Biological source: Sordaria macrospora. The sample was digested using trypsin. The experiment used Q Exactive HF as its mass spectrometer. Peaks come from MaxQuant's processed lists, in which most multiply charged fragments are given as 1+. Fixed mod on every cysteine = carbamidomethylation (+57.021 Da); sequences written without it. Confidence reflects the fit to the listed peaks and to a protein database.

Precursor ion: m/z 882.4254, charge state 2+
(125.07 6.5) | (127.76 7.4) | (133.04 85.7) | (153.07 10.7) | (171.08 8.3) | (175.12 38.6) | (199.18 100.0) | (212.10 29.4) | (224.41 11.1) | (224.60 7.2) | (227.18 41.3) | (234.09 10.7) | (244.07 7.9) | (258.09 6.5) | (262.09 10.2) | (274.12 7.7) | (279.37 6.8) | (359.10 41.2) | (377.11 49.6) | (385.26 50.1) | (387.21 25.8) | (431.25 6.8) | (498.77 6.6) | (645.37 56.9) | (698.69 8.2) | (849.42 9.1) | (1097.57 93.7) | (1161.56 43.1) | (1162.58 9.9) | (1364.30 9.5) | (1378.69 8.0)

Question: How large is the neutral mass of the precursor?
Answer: Subtract 1.00728 from the m/z and multiply the result by 2: 1762.836 Da.

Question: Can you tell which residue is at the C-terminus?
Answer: Residue: arginine (R).

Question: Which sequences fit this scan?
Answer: IICTDPNTGM[+15.9949]PYPLR
Certainty: firm

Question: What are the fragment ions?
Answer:
175.12 → y1
385.26 → y3
645.37 → y5
227.18 → b2
387.21 → b3
1097.57 → y10-CH4SO
199.18 → a2
212.10 → internal PN
234.09 → internal CT-CO
244.07 → internal CT-H2O
262.09 → internal CT
274.12 → internal IC
359.10 → internal CTD-H2O
377.11 → internal CTD
133.04 → Imm-C(cam)

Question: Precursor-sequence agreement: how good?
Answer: The error is -1.1 ppm, given a calculated m/z of 882.4264.

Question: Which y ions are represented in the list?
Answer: y1, y3 and y5.

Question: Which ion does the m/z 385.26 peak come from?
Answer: m/z 385.26 is identified as y3, representing the last 3 residues (PLR), charge 1+.